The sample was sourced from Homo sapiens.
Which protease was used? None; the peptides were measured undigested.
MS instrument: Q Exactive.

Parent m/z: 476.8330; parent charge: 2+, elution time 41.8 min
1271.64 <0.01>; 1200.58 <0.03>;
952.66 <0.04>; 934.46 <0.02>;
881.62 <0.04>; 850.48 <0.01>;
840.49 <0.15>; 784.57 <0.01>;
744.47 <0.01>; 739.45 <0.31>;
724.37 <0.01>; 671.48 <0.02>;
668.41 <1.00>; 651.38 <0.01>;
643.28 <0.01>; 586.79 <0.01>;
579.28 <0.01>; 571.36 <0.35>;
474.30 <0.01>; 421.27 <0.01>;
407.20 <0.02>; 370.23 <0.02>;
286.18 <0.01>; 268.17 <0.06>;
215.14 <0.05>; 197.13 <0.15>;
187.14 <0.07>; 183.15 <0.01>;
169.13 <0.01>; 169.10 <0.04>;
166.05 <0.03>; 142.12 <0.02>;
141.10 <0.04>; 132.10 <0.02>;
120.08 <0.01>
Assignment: APLKIKLGL
Assignment confidence: 0.90
Modified residues: none
Theoretical neutral mass: 951.6481 Da
Mass error: +3.5 ppm
Backbone bonds with an ion: 4 of 8
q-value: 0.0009
Source protein: Chromodomain-helicase-DNA-binding protein 3 (CHD3, Q12873)
Protein positions: 290-298
Species: Homo sapiens
Annotation: 132.10: y1, 141.10: a2, 169.10: b2, 197.13: b4-NH3++, 671.48: y6, 784.57: y7, 881.62: y8, 952.66: p